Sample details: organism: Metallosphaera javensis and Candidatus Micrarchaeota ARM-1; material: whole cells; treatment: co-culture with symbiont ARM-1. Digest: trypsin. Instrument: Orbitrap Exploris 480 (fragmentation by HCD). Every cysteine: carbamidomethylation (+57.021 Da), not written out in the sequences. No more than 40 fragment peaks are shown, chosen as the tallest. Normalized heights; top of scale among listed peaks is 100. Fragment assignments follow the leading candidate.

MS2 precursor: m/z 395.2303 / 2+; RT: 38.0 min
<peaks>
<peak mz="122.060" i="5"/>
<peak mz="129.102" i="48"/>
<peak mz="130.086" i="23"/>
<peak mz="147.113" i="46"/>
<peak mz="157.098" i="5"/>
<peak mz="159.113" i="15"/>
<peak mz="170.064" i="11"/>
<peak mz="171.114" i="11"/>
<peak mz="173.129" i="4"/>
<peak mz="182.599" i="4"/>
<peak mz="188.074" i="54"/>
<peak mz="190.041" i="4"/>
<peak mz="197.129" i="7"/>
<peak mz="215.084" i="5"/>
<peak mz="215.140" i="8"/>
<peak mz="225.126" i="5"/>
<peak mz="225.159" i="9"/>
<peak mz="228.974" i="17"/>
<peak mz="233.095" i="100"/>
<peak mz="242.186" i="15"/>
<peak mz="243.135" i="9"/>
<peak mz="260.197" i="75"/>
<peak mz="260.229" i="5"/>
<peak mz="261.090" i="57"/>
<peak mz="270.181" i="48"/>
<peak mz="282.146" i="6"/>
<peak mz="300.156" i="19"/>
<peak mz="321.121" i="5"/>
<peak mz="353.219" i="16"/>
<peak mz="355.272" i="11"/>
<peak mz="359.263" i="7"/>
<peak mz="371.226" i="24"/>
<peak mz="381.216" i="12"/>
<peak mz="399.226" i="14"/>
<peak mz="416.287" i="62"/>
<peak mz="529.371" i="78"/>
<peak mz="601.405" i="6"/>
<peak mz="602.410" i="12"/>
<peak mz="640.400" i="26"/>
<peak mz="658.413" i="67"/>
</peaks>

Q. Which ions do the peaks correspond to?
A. y1-18 (129.102); y1-17 (130.086); y1 (147.113); GV internal (157.098); IG internal (171.114); EI-28 internal (215.140); EI-18 internal (225.126); a2 (233.095); y2-18 (242.186); EI internal (243.135); y2 (260.197); b2 (261.090); IGV internal (270.181); EIG-18 internal (282.146); EIG internal (300.156); y3 (359.263); EIGV internal (399.226); y4 (416.287); y5 (529.371); y6-18 (640.400); y6 (658.413)

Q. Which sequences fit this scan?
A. MEIGVLK [99%]

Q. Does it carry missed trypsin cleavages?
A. Missed cleavages: none.

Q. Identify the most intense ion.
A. mz=233.095; ion=a2; description=the first 2 residues (ME), charge 1+, minus CO

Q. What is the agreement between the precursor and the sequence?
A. Calc. m/z 395.2306, error -0.7 ppm.

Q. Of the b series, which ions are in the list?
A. b2.